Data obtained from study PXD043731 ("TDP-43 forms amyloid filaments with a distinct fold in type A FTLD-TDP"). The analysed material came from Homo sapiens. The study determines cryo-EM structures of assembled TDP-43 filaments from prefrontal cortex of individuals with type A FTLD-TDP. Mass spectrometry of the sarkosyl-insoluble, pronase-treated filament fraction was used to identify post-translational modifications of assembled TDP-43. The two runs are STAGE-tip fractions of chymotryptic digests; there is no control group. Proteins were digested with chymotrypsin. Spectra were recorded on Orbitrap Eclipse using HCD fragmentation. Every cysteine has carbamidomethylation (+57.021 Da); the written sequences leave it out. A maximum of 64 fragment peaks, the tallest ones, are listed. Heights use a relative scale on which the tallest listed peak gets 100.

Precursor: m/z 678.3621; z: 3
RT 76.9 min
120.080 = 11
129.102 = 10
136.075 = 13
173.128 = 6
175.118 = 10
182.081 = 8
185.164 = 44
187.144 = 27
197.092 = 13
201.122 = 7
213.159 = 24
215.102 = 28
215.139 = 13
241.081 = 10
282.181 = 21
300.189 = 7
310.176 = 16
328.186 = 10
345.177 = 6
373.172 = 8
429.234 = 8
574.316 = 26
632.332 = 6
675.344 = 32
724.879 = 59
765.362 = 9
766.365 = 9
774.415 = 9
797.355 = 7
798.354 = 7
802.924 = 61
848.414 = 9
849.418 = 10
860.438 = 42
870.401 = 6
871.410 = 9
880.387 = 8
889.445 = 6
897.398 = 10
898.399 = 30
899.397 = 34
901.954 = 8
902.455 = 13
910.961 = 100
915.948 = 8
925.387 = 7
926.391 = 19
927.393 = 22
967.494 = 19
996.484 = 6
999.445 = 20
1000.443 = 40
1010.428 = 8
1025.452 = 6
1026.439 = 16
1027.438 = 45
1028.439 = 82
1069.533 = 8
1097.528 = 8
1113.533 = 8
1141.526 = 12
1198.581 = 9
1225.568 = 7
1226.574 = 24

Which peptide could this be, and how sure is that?
VLTDGVVSDMAETRTAIVR 99%

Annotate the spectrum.
y17^2+ at 910.961, y15^2+ at 802.924, y13^2+ at 724.879, a2 at 185.164, y16^2+ at 860.438, y12^2+ at 675.344, y10^2+ at 574.316, b2 at 213.159, y18^2+ at 967.494, y17-NH3^2+ at 902.455, y1 at 175.118, y14^2+ at 774.415, b4 at 429.234, y17-H2O^2+ at 901.954, TDGV internal at 373.172

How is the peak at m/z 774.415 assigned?
The peak at m/z 774.415 is assigned to y14^2+, which represents the last 14 residues (VVSDMAETRTAIVR), charge 2+.

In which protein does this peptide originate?
Copine-6 (CPNE6, O95741), residues 440 to 458.